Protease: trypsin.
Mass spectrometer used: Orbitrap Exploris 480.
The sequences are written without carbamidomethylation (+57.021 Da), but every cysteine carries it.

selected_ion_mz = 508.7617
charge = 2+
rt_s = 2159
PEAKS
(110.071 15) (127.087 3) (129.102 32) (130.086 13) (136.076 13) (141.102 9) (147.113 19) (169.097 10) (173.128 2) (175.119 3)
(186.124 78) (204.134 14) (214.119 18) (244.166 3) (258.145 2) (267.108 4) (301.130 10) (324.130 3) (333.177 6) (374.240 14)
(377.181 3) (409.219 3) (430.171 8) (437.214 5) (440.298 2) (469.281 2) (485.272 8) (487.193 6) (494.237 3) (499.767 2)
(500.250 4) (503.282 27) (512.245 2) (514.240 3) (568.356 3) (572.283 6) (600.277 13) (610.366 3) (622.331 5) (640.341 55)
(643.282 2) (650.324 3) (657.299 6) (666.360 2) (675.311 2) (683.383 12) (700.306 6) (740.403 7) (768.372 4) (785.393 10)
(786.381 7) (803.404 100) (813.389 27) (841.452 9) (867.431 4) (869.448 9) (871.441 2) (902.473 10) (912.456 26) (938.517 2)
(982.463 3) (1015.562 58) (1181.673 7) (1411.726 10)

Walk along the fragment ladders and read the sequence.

The precursor at m/z 508.7617, charge 2+, has a neutral mass of 1015.509 Da.

y-ion series, C-terminus onward, starting at 19.018 (water plus a proton):
y1 147.113: +128.095 = K
y2 204.134: +57.021 = G
y4 374.240: +170.106 = possibly A + V, or G + L/I
y5 503.282: +129.042 = E
y6 640.341: +137.059 = H
y7 803.404: +163.063 = Y
y8 902.473: +99.069 = V
Between the last y ion and the whole peptide (MH+): 114.04 = N

The b series is read from the N-terminus and starts from a proton (1.007):
b2 214.119: +213.112 = possibly G + R, or N + V
b3 377.181: +163.062 = Y
b4 514.240: +137.059 = H
b5 643.282: +129.042 = E
b6 700.306: +57.024 = G
b7 813.389: +113.083 = L/I
Step from the last b ion to MH+ less water: 185.12 = possibly G + K

The peptide that matches is NVYHEGLGK, with a calculated mass of 1015.509 Da. Caveat: nothing in these steps tells L from I.

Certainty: 0.99
Peaks accounted for: 147.113 = y1 | 204.134 = y2 | 374.240 = y4 | 503.282 = y5 | 640.341 = y6 | 803.404 = y7 | 902.473 = y8 | 214.119 = b2 | 377.181 = b3 | 514.240 = b4 | 643.282 = b5 | 700.306 = b6 | 813.389 = b7 | 129.102 = y1-H2O | 130.086 = y1-NH3 | 485.272 = y5-H2O | 622.331 = y6-H2O | 785.393 = y7-H2O | 786.381 = y7-NH3 | 186.124 = a2 | 500.250 = prec-NH3^2 | 267.108 = int HE | 301.130 = int YH | 324.130 = int HEG | 430.171 = int YHE | 437.214 = int HEGL | 487.193 = int YHEG | 110.071 = imm. H | 136.076 = imm. Y
Apparently also in the isolation window: RLGIQDGEK/2 at m/z 508.28, with 333.177 = y3 | 440.298 = b4 | 568.356 = b5 | 683.383 = b6 | 740.403 = b7 | 869.448 = b8